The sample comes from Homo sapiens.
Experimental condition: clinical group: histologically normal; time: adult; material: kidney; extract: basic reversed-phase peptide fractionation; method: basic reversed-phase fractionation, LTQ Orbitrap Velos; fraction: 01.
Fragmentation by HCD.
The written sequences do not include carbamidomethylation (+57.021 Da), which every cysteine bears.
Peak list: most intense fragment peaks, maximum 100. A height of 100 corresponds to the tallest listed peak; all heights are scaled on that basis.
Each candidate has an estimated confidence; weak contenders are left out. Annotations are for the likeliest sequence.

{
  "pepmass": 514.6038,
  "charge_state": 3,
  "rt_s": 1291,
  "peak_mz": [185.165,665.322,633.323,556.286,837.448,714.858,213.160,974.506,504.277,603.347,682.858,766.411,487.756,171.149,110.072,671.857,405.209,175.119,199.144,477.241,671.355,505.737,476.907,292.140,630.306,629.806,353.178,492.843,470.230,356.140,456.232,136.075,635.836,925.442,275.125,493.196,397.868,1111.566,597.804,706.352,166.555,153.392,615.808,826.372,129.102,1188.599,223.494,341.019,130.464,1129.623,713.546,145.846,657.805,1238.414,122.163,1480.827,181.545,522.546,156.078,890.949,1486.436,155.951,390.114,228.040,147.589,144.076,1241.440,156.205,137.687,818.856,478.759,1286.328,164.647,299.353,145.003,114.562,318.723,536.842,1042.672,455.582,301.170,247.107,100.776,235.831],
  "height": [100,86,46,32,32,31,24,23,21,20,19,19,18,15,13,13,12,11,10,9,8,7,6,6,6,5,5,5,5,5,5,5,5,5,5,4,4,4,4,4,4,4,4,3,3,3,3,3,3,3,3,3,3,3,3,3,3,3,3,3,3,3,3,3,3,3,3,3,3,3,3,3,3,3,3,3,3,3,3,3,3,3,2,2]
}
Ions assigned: 175.119 y1; 405.209 y3; 504.277 y4; 603.347 y5; 766.411 y6; 837.448 y7; 974.506 y8; 487.756 y8(2+); 1111.566 y9; 556.286 y9(2+); 629.806 y10(2+); 665.322 y11(2+); 714.858 y12(2+); 476.907 y12(3+); 213.160 b2; 353.178 b6(2+); 470.230 b8(2+); 597.804 y10-CH4SO(2+); 633.323 y11-CH4SO(2+); 682.858 y12-CH4SO(2+); 185.165 a2; 171.149 internal-VV-CO; 199.144 internal-VV; 275.125 internal-HH; 356.140 internal-AM[Oxidation]H; 493.196 internal-AM[Oxidation]HH; 110.072 Imm-H; 136.075 Imm-Y; 477.241 y12(3+) isotope; 630.306 y10(2+) isotope
Peptide candidates:
1. LVAM[Oxidation]HHAYVVTER (99%)
Modified residues: oxidation on M4; Molecular formula: C68H108N20O19S; Calculated monoisotopic mass: 1540.7820 Da; Error: +4.9 ppm; Bond coverage: 11 of 12; Protein's organism: Homo sapiens; Precursor neutral mass: 1540.790 Da